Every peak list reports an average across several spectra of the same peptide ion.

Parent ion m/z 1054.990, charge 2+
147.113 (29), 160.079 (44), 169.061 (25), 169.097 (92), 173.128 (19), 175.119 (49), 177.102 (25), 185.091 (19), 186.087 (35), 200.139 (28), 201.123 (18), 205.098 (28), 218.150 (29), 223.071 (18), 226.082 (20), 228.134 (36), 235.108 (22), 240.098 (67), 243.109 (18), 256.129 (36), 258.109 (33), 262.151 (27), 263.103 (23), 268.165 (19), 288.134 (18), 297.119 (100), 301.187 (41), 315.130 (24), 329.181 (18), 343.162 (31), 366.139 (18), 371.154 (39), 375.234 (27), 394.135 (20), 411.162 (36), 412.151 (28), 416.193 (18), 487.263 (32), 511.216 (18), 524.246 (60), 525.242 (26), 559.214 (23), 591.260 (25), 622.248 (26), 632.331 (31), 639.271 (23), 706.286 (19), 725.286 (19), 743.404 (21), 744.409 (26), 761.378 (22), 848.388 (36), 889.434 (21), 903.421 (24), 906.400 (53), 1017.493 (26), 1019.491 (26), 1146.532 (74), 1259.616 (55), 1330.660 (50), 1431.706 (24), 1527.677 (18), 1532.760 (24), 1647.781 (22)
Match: EQGFDTTAIEQQEQEISR
Probability correct: 0.99
PTMs: none | Molecular formula: C87H137N25O36 | Calculated monoisotopic mass: 2107.9658 Da | Bond coverage: 15 of 17 | From protein: Sensor protein TorS (torS, P39453) | Organism: Escherichia coli | Order taken from the database: E1-Q2, Q14-E15
Explained peaks: 175.119 = y1, 240.098 = b2-18, 258.109 = b2, 262.151 = y2, 297.119 = b3-18, 315.130 = b3, 375.234 = y3, 559.214 = b5-18, 632.331 = y5, 761.378 = y6, 889.434 = y7, 1017.493 = y8, 1146.532 = y9, 1259.616 = y10, 1330.660 = y11, 1431.706 = y12, 1532.760 = y13, 1647.781 = y14

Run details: Material from Escherichia coli was analysed. Note that fragmentation was by HCD.